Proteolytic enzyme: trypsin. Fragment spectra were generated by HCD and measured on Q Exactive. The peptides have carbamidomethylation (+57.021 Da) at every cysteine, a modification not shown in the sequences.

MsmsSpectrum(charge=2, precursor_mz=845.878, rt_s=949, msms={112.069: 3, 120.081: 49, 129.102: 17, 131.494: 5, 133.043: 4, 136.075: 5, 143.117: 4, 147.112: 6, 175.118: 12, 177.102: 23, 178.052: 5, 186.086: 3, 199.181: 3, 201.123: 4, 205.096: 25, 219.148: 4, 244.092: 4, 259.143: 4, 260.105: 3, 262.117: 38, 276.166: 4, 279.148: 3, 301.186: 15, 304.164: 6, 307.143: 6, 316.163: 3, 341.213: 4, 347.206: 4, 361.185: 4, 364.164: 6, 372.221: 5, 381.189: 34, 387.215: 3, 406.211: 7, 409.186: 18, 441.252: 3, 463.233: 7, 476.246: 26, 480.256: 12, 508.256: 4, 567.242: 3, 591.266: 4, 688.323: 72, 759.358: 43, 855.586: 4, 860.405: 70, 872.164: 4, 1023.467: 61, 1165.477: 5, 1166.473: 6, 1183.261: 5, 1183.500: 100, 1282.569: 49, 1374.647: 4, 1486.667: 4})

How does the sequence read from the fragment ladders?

The precursor m/z of 845.878 at charge 2+ translates to a neutral mass of 1689.741 Da.

y ladder as read from the C-terminus, with water plus a proton (19.018) as the base:
y1 175.118: +156.100 = R
y2 276.166: +101.048 = T
y3 347.206: +71.040 = A
y4 476.246: +129.040 = E
y5 591.266: +115.020 = D
y6 688.323: +97.057 = P
y7 759.358: +71.035 = A
y8 860.405: +101.047 = T
y9 1023.467: +163.062 = Y
y10 1183.500: +160.033 = C(+57.02)
y11 1282.569: +99.069 = V
y13 1486.667: +204.098 = a gap (could be F + G, in either order)
Delta (MH+ - last y): 204.08 = a gap (could be F + G, in either order)

The b series goes from the N-terminus, and its starting value is a proton (1.007):
b2 205.096: +204.089 = a gap (could be F + G, in either order)
b3 262.117: +57.021 = G
b4 409.186: +147.069 = F
b5 508.256: +99.070 = V

Reading, N- to C-terminus: <gap 204.089>GFVCYTAPDEATR (unresolved stretches are given as masses).

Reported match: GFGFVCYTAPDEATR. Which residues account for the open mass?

Gap 204.089 -> GF (204.090)
Calculated mass 1689.746 Da; observed 1689.741 Da.

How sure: firm, 99%
Peak annotations: 1183.50 [y10], 688.32 [y6], 860.41 [y8], 1023.47 [y9], 120.08 [immonium F], 1282.57 [y11], 759.36 [y7], 262.12 [b3], 381.19 [a4], 476.25 [y4], 205.10 [b2], 177.10 [a2], 409.19 [b4], 175.12 [y1], 480.26 [a5], 304.16 [int(GFV)], 1166.47 [y10-NH3], 1165.48 [y10-H2O], 136.08 [immonium Y], 508.26 [b5], 591.27 [y5], 133.04 [immonium C(cam)], 259.14 [y2-NH3], 347.21 [y3], 1486.67 [y13], 276.17 [y2], 260.11 [int(VC)]